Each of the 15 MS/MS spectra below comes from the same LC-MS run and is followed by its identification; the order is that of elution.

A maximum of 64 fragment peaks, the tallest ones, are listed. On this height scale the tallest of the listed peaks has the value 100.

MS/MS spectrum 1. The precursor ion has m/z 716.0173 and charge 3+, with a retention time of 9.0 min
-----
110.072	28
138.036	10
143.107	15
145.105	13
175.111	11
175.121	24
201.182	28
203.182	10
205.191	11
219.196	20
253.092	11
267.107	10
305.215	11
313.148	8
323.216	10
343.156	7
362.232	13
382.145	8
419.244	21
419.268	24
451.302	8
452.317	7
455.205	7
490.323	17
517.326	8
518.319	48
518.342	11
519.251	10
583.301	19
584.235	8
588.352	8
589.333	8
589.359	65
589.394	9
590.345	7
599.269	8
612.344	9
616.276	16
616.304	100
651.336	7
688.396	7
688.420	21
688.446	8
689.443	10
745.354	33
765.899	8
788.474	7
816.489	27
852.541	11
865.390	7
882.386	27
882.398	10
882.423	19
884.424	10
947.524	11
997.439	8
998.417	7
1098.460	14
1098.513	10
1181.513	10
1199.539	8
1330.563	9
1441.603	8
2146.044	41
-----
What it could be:
  [iTRAQ8plex]-GGVAVQMTTDHEPNTER, confident
Peaks accounted for:
- y5, 616.304
- b4, 589.359
- b3, 518.319
- precursor, 2146.044
- y6, 745.354
- immonium H, 110.072
- b6, 816.489
- y1, 175.121
- b5, 688.420
- a3, 490.323
- y9, 1098.460
- b1, 362.232
- int. DH, 253.092
- b7, 947.524
- y7, 882.398
- y10-18, 1181.513
- int. HE, 267.107
- y4, 519.251
- y11, 1330.563
- int. PNT, 313.148
- y5-17, 599.269
- y8, 997.439
- y10, 1199.539
- y12-17, 1441.603
- y7-17, 865.390

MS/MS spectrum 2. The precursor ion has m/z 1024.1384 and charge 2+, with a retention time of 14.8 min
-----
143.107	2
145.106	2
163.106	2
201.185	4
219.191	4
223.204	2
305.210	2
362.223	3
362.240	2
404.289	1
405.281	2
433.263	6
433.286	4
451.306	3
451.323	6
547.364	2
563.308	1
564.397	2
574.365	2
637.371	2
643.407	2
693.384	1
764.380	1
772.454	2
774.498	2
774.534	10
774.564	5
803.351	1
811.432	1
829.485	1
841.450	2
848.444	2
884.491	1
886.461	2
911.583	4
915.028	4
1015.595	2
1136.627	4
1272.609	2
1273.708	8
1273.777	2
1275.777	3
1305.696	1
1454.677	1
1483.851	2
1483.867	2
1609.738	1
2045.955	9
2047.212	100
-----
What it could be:
  [iTRAQ8plex]-GAPLEGGHLHPLLK[iTRAQ8plex], confident
Peaks accounted for:
- y4, 774.534
- b10, 1273.708
- y1, 451.323
- b2, 433.263
- y5, 911.583
- b9, 1136.627
- y9, 1275.777
- b4, 643.407
- b5, 772.454
- cleaved tag, 305.210
- precursor-17(2+), 1015.595
- b1, 362.240
- a2, 405.281
- y2, 564.397
- b12, 1483.851
- b6, 829.485

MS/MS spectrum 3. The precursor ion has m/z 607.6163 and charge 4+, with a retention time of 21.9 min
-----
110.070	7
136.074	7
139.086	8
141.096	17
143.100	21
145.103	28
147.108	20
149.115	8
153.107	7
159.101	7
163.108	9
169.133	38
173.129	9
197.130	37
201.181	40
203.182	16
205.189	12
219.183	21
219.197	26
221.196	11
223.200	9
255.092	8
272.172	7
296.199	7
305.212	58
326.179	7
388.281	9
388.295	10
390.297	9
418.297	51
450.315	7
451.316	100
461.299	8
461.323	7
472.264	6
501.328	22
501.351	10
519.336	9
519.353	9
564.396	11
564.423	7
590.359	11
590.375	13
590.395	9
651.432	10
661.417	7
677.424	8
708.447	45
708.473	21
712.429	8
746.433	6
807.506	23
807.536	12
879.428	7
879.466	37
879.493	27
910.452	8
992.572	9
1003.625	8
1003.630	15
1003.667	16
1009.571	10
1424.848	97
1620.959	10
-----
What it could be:
  [iTRAQ8plex]-ITASSDLK[iTRAQ8plex]PVVGSIK[iTRAQ8plex], confident
Peaks accounted for:
- y1, 451.316
- b8, 1424.848
- cleaved tag, 305.212
- b1, 418.297
- y4, 708.447
- b6, 879.466
- b2-18, 501.328
- y7, 1003.630
- b3, 590.375
- y5, 807.536
- y2, 564.396
- y3, 651.432
- b10, 1620.959
- a1, 390.297
- b2, 519.336
- b7, 992.572
- b4, 677.424
- int. DLK[iTRAQ8plex], 661.417
- b5-18, 746.433

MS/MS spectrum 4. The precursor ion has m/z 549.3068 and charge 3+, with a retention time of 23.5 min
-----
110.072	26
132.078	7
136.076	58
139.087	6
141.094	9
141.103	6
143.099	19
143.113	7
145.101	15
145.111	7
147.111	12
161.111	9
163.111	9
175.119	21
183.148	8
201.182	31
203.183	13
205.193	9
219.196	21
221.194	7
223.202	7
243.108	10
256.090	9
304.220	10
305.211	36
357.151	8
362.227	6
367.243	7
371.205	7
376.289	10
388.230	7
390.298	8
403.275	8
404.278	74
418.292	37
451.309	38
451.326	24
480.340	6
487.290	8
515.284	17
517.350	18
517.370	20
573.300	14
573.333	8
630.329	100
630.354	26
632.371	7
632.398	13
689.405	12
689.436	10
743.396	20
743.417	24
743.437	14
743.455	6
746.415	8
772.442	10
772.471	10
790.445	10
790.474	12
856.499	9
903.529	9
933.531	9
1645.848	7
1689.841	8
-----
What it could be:
  [iTRAQ8plex]-VLNGSQLGGQNVR, confident
Peaks accounted for:
- y6, 630.329
- b1, 404.278
- cleaved tag, 305.211
- y7, 743.417
- y1, 175.119
- b2, 517.370
- y5, 573.300
- int. GGQ, 243.108
- a1, 376.289
- b6, 903.529
- int. GGQN, 357.151
- y3, 388.230
- y3-17, 371.205

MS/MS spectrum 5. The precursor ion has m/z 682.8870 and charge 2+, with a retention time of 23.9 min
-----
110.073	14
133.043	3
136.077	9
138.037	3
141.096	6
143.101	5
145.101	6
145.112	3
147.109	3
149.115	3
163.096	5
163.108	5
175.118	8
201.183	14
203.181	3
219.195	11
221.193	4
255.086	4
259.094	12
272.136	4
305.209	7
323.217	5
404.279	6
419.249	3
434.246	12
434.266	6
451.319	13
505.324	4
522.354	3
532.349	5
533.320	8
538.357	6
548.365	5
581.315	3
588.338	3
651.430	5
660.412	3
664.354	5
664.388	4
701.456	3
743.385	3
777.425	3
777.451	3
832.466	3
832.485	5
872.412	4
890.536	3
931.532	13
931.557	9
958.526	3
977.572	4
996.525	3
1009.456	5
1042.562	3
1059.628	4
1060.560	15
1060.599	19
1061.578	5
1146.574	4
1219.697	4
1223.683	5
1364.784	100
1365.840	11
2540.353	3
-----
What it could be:
  [iTRAQ8plex]-EVMLLSVNR, probable
Peaks accounted for:
- precursor, 1364.784
- y8, 931.532
- b1, 434.246
- y1, 175.118
- b2, 533.320
- cleaved tag, 305.209
- b3, 664.354
- y2-17, 272.136
- a2, 505.324
- b6, 977.572
- y5, 588.338
- b4, 777.451
- y7, 832.466
- b5, 890.536

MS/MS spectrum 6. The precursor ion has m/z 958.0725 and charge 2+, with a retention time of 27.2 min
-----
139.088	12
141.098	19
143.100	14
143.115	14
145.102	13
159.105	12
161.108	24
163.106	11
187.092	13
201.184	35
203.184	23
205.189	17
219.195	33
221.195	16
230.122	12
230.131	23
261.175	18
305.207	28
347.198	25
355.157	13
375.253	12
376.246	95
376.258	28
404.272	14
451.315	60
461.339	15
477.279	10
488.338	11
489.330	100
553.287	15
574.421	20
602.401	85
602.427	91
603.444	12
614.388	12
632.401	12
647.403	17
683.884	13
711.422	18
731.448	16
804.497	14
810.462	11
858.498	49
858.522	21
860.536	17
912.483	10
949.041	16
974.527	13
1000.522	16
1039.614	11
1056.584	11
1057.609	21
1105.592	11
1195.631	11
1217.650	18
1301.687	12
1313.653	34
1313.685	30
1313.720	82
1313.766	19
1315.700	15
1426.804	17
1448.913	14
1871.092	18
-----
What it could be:
  [iTRAQ8plex]-ALLPEQTPFYK[iTRAQ8plex], confident
Peaks accounted for:
- b2, 489.330
- b1, 376.246
- b3, 602.427
- y8, 1313.720
- y1, 451.315
- y4, 858.498
- b7, 1057.609
- a3, 574.421
- y9, 1426.804
- precursor-18(2+), 949.041
- a2, 461.339
- int. PEQ, 355.157
- y2, 614.388
- b7-18, 1039.614

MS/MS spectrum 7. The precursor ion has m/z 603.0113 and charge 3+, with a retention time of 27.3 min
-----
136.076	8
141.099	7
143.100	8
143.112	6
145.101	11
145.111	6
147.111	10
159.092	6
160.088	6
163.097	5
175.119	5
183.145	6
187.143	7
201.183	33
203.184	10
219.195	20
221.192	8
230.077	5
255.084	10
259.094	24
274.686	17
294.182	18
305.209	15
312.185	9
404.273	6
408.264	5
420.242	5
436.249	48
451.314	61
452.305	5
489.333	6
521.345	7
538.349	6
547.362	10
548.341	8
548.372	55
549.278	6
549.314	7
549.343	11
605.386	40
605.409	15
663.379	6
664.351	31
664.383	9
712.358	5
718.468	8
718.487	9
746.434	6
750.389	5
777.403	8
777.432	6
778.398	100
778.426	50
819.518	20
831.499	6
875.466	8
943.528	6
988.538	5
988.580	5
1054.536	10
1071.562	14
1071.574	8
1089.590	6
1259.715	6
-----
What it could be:
  [iTRAQ8plex]-MIDNPLTLGPK[iTRAQ8plex], confident
Peaks accounted for:
- b4, 778.398
- y1, 451.314
- y2, 548.372
- b1, 436.249
- y3, 605.386
- b3, 664.351
- y5, 819.518
- y2(2+), 274.686
- cleaved tag, 305.209
- b2, 549.343
- y4, 718.468
- b7-18, 1071.574
- b5, 875.466
- a2, 521.345
- b7, 1089.590
- b6, 988.538
- y9(3+), 420.242
- int. DN, 230.077

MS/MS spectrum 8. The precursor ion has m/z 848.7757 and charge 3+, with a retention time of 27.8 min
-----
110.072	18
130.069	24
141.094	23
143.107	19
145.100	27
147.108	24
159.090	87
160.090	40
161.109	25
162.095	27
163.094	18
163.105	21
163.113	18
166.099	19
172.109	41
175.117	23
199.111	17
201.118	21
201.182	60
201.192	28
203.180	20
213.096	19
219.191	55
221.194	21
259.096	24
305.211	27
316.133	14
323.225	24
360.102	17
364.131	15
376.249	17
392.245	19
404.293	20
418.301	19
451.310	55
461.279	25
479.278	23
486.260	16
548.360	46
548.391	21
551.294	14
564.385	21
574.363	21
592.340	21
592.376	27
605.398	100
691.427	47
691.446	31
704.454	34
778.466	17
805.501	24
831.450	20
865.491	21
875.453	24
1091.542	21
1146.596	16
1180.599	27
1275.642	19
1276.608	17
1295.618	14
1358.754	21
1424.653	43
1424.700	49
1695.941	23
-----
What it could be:
  [iTRAQ8plex]-SSLVSSAEDDEWETVGPK[iTRAQ8plex], confident
Peaks accounted for:
- y3, 605.398
- immonium W, 159.090
- y1, 451.310
- b4, 691.427
- y2, 548.360
- b11, 1424.653
- y4, 704.454
- cleaved tag, 305.211
- b9, 1180.599
- y5, 805.501
- b2, 479.278
- b6, 865.491
- b1, 392.245
- int. EDD, 360.102
- b5, 778.466
- b10, 1295.618

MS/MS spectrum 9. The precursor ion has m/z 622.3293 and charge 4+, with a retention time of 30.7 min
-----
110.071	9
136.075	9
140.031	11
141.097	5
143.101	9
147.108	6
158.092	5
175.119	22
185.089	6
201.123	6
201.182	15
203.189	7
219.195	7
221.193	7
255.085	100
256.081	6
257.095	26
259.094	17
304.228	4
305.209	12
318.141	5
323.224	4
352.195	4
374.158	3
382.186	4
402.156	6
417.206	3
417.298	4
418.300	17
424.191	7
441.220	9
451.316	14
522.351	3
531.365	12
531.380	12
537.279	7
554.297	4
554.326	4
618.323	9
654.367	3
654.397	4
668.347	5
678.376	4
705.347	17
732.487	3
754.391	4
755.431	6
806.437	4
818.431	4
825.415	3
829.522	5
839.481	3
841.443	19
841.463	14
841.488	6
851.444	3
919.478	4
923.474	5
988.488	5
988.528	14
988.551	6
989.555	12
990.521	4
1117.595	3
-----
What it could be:
  [iTRAQ8plex]-ILPSGGISADGPPTTLSGTGIDR, probable
Peaks accounted for:
- y1, 175.119
- y7, 705.347
- b1, 418.300
- b2, 531.380
- y6, 618.323
- y1-17, 158.092
- b6, 829.522
- y9, 919.478
- y8, 818.431
- y11, 1117.595

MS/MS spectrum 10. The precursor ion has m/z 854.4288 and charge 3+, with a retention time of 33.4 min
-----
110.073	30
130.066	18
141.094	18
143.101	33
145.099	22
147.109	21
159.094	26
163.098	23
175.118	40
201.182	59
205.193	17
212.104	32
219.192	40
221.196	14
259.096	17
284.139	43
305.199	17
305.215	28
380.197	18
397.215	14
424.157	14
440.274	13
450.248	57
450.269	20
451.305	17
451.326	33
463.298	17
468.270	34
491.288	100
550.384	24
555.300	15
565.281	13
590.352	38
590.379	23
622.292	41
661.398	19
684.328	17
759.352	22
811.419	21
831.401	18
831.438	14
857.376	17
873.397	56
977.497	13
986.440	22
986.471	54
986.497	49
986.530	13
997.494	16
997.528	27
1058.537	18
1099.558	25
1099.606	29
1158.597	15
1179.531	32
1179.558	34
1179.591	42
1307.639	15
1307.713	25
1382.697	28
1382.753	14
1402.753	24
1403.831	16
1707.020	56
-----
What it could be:
  [iTRAQ8plex]-WVASNDSDPWILNHGDFQR, confident
Peaks accounted for:
- b1, 491.288
- y3, 450.248
- y7, 873.397
- y8, 986.471
- y5, 622.292
- y1, 175.118
- b2, 590.352
- b8, 1179.558
- immonium H, 110.073
- cleaved tag, 305.215
- y11, 1382.697
- immonium W, 159.094
- y9, 1099.558
- y17(2+), 986.440
- y6, 759.352
- b3, 661.398
- a1, 463.298
- int. NHGD, 424.157
- b6, 977.497
- y4, 565.281

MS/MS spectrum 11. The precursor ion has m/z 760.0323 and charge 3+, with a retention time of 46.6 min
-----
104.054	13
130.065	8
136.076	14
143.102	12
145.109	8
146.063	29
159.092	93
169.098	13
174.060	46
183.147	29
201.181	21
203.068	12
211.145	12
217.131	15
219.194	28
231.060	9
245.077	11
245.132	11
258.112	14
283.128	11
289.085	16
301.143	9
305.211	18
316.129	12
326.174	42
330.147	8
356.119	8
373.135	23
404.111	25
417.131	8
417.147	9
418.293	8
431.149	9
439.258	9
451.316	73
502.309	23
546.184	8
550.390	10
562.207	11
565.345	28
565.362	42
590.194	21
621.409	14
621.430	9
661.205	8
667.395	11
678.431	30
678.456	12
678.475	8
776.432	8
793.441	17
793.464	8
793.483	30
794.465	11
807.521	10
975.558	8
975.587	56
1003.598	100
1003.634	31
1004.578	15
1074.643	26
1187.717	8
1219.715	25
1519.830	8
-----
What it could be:
  [Acetyl]-MDDWEDEQIAPIDLNK[iTRAQ8plex], confident
Peaks accounted for:
- y6, 1003.598
- immonium W, 159.092
- y1, 451.316
- b1, 174.060
- y2, 565.362
- a1, 146.063
- y7, 1074.643
- b3, 404.111
- y6(2+), 502.309
- int. DEQ, 373.135
- b4, 590.194
- cleaved tag, 305.211
- b2, 289.085
- immonium M, 104.054
- int. AP, 169.098
- y3, 678.456
- int. DD-28, 203.068
- int. WE, 316.129
- int. PI, 211.145
- int. ED, 245.077
- int. DD, 231.060
- y4, 793.464
- int. DDWE, 546.184
- y8, 1187.717
- y4-17, 776.432

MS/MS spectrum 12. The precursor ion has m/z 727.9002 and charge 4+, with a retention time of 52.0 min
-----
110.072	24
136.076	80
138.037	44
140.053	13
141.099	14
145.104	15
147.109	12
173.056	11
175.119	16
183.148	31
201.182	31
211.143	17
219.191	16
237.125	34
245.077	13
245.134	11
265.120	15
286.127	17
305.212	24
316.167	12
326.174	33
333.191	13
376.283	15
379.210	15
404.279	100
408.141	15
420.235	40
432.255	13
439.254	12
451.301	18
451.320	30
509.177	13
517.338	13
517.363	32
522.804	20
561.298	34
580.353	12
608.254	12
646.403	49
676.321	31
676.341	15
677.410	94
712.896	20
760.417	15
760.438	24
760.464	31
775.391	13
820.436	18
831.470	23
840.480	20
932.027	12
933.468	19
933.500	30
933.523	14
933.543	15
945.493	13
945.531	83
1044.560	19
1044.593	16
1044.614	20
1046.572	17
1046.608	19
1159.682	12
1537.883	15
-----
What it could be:
  [iTRAQ8plex]-DLETGLLLHQLPIDIGTVDEVSAR, confident
Peaks accounted for:
- b1, 420.235
- y5, 561.298
- y6, 676.321
- cleaved tag, 305.212
- b11-18(2+), 760.438
- immonium H, 110.072
- b10(2+), 712.896
- y9, 933.468
- b7, 1046.608
- b5, 820.436
- y1, 175.119
- int. LHQ, 379.210
- b11, 1537.883
- b6, 933.523
- y4, 432.255
- y7, 775.391
- y3, 333.191
- b14(2+), 932.027
- b8, 1159.682
- y3-17, 316.167
- int. LPID, 439.254

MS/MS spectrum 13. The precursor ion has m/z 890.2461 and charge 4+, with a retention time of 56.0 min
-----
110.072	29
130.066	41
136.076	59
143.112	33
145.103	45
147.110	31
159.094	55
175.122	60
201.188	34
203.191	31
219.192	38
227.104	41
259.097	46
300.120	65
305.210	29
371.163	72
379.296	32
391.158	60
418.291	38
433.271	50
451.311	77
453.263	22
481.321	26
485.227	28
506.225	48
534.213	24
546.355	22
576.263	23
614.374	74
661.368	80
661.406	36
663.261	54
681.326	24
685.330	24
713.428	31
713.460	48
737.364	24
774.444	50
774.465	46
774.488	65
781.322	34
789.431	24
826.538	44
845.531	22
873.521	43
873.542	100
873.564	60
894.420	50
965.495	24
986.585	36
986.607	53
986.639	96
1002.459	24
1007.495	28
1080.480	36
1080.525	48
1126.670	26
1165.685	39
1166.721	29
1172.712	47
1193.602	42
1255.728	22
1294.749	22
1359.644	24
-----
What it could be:
  [iTRAQ8plex]-QIDLVLWTEGTGIPSDAYEPELIVYK[iTRAQ8plex], probable
Peaks accounted for:
- b5, 873.542
- y1, 451.311
- y2, 614.374
- int. PSD, 300.120
- immonium Y, 136.076
- immonium W, 159.094
- int. PSDAYE, 663.261
- b6, 986.607
- b1, 433.271
- y3, 713.460
- b7, 1172.712
- b4, 774.465
- y4, 826.538
- y19(2+), 1193.602
- cleaved tag, 305.210
- b8-18, 1255.728
- y8, 1294.749
- b2, 546.355

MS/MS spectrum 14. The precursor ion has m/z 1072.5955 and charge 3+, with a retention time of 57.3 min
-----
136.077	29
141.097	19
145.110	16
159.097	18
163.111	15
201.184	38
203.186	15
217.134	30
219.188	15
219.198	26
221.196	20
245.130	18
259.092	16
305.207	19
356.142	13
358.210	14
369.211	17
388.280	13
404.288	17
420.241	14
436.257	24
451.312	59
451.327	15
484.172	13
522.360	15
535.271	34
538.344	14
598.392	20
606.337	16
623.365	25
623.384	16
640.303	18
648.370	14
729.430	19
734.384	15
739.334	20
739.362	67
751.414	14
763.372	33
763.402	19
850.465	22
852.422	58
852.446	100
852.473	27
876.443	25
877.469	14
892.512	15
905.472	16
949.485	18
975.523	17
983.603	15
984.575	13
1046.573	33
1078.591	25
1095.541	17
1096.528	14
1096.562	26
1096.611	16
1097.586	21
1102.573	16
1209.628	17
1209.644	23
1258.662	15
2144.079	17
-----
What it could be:
  [iTRAQ8plex]-MSTDIPFILDALQSSDVVEVQGDK[iTRAQ8plex], probable
Peaks accounted for:
- b5, 852.446
- b4, 739.362
- y1, 451.312
- b7, 1096.562
- y3, 623.365
- y7, 1078.591
- b1, 436.257
- b8, 1209.644
- b6, 949.485
- y3-17, 606.337
- y4-17, 734.384
- int. IPF, 358.210
- y4, 751.414

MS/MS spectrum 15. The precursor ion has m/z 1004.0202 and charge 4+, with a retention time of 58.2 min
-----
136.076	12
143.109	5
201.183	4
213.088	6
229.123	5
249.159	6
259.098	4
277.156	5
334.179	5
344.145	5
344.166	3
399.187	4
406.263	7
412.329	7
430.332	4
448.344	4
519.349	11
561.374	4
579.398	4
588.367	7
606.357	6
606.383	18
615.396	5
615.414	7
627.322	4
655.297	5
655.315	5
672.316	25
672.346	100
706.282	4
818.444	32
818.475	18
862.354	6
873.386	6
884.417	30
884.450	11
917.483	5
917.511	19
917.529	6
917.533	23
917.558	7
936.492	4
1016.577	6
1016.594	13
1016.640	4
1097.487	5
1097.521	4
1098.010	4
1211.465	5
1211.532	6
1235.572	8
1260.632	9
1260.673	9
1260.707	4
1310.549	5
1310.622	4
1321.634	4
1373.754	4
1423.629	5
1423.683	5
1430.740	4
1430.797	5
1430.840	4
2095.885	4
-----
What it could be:
  [iTRAQ8plex]-TLSPDVVEDLGIYIVSFDRPGYGESDPDPNQTGR, probable
Peaks accounted for:
- y6, 672.346
- b5, 818.444
- y8, 884.417
- b3, 606.383
- b7, 1016.594
- immonium Y, 136.076
- b2, 519.349
- b9, 1260.673
- y22(2+), 1235.572
- b3-18, 588.367
- b1, 406.263
- int. PD, 213.088
- int. IY-28, 249.159
- y16(2+), 873.386
- b6, 917.529
- int. IY, 277.156
- int. VED, 344.145
- int. GIY, 334.179
- int. PDVVED, 655.297
- y20(2+), 1097.487
- y6-17, 655.315
- b10, 1373.754
- b11, 1430.740
- int. SPDV, 399.187

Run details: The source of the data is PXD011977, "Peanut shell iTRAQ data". The material is from Arachis hypogaea. Proteomic identification and quantitation of peanut shells under different treatment conditions. Samples were iTRAQ-labelled, pooled into two multiplexed sets, and each set was separated into high-pH reversed-phase fractions analysed by LC-MS/MS. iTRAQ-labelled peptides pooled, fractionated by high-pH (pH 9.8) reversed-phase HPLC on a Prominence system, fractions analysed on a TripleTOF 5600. Recorded for this sample: run type: fraction series; material: shell; extract: high-pH reversed-phase peptide fraction; itraq channels: mixed treatment conditions. Enzymatic digestion was performed using trypsin. For these measurements the instrument was TripleTOF 5600.